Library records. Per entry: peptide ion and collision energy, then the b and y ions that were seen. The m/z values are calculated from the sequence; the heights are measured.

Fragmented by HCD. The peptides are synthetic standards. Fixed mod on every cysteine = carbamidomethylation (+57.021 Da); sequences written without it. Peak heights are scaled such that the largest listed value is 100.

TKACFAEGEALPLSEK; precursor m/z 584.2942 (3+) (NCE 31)
147.113 19 y1
230.150 6 b2
276.155 3 y2
287.166 19 y5++
301.187 2 b3
363.187 20 y3
404.687 3 b7++
433.197 10 b8++
461.218 5 b4
476.271 6 y4
497.719 4 b9++
573.324 100 y5
608.286 6 b5
679.323 10 b6
686.408 19 y6
757.445 21 y7
808.366 8 b7
865.387 22 b8
886.488 4 y8
943.509 10 y9
994.430 9 b9
1065.467 12 b10

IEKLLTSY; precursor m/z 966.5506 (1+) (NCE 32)
182.081 10 y1
243.134 17 b2
269.113 6 y2
370.161 13 y3
371.229 37 b3
484.313 100 b4
596.329 3 y5
698.445 15 b6
724.424 17 y6
785.477 8 b7
853.467 3 y7

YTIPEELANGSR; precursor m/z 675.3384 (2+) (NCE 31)
175.119 2 y1
262.151 1 y2
265.118 18 b2
319.172 2 y3
378.202 1 b3
433.215 4 y4
486.741 44 y9++
504.252 8 y5
543.283 6 y10++
604.298 1 b5
617.337 9 y6
746.379 16 y7
875.422 11 y8
972.474 100 y9
1085.559 5 y10
1186.606 1 y11

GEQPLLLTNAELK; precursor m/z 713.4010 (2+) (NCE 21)
147.113 4 y1
187.071 22 b2
260.197 4 y2
315.130 54 b3
389.239 2 y3
412.183 4 b4
451.271 1 y8++
460.277 2 y4
507.813 1 y9++
525.267 8 b5
556.340 56 y10++
574.320 7 y5
620.369 36 y11++
638.351 21 b6
675.367 30 y6
684.890 1 y12++
751.435 14 b7
788.451 36 y7
852.483 4 b8
901.535 19 y8
966.525 1 b9
1014.619 5 y9
1037.563 1 b10
1111.672 100 y10
1166.605 1 b11
1239.731 2 y11
1279.689 2 b12

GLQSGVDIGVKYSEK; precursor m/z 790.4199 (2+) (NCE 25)
147.113 28 y1
299.171 28 b3
363.187 21 y3
386.203 25 b4
526.251 62 y4
542.293 21 b6
641.338 18 y12++
654.346 62 y5
657.320 31 b7
705.367 94 y13++
810.436 100 y7
923.520 67 y8
1038.547 98 y9
1137.615 20 y10
1194.636 55 y11
1281.668 92 y12

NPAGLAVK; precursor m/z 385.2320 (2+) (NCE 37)
147.113 100 y1
212.103 14 b2
244.166 3 y5++
246.181 45 y2
283.140 3 b3
317.218 66 y3
328.211 11 y7++
340.162 3 b4
430.302 10 y4
453.246 1 b5
487.324 28 y5
524.283 1 b6
558.361 37 y6
655.414 3 y7

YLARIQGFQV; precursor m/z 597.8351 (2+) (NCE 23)
118.086 7 y1
246.145 35 y2
277.155 26 b2
348.192 4 b3
373.221 1 b6++
393.213 5 y3
401.732 3 b7++
450.235 10 y4
475.266 22 b8++
504.293 10 b4
539.296 84 b9++
578.293 7 y5
617.377 17 b5
691.377 3 y6
745.436 61 b6
802.457 27 b7
847.478 5 y7
918.516 39 y8
949.525 100 b8
1031.600 3 y9
1077.584 19 b9

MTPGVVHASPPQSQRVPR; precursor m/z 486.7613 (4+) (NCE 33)
175.119 17 y1
186.124 6 y3++
233.095 22 b2
272.172 8 y2
355.537 8 y9+++
371.240 22 y3
453.913 26 y12+++
484.275 13 y8++
486.936 18 y13+++
519.958 4 y14+++
532.802 48 y9++
538.966 26 y15+++
558.291 3 b16+++
571.317 100 y16+++
576.318 53 y10++
601.803 3 b12++
604.999 7 y17+++
611.836 83 y11++
680.366 81 y12++
729.900 22 y13++
779.434 7 y14++
807.945 10 y15++

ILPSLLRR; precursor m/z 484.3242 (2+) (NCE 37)
175.119 21 y1
227.175 5 b2
279.198 1 y4++
322.714 2 y5++
331.220 1 y2
371.240 100 y6++
411.260 2 b4
427.782 18 y7++
444.304 2 y3
524.344 1 b5
557.388 2 y4
644.420 5 y5
741.473 23 y6
854.557 1 y7

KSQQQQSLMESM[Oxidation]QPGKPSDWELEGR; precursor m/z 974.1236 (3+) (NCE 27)
175.119 8 y1
232.140 17 y2
361.183 5 y3
474.267 8 y4
594.788 6 b10++
600.310 7 b5
638.304 5 b11++
685.839 43 y12++
728.369 8 b6
789.389 34 y6
815.401 8 b7
866.902 12 y15++
928.485 14 b8
931.423 9 y16++
996.943 8 y17++
1053.485 5 y18++
1059.525 11 b9
1066.491 19 b19++
1088.501 100 y9
1097.001 12 y19++
1161.031 15 y20++
1188.568 19 b10
1216.596 5 y10
1225.060 12 y21++
1273.617 6 y11
1275.600 6 b11
1280.594 6 b22++
1289.089 5 y22++
1345.115 11 b23++
1370.670 50 y12
1396.634 10 y24++
1422.635 6 b12
1550.694 19 b13